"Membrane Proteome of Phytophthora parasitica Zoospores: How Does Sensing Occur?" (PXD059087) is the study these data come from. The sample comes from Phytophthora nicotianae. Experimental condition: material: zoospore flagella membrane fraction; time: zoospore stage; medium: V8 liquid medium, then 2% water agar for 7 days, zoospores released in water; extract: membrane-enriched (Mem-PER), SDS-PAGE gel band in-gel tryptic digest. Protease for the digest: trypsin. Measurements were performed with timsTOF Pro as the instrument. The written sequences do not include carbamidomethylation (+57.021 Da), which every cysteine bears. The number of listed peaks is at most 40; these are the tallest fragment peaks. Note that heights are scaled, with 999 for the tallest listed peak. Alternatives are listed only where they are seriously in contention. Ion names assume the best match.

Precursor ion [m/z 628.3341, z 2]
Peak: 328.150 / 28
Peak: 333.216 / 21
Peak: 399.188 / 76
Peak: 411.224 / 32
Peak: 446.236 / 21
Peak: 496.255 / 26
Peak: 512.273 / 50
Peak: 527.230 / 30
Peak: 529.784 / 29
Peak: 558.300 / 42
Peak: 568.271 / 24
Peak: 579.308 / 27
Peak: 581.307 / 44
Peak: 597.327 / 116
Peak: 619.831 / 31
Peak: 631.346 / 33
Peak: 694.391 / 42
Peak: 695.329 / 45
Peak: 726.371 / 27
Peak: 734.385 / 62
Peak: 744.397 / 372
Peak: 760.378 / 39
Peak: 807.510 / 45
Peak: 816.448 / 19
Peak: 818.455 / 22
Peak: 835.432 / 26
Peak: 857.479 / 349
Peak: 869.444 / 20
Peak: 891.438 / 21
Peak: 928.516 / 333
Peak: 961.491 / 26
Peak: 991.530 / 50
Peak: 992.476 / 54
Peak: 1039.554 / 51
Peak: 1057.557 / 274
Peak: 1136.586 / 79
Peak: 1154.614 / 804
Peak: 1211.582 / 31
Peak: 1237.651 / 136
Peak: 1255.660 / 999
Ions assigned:
y3: 333.216
y5: 597.327
y6: 744.397
y7: 857.479
y8: 928.516
y9: 1057.557
y10: 1154.614
b3: 328.150
b4: 399.188
b5: 512.273
y5-H2O: 579.308
y9-H2O: 1039.554
b9-H2O: 992.476
p: 1255.660
internal PEAI: 411.224
Peptide call: TPEAIFTYSVK (confidence 99%)
Elemental formula: C59H90N12O18
Monoisotopic mass: 1254.6496 Da
Precursor mass error: +3.2 ppm
Neutral mass: 1254.654 Da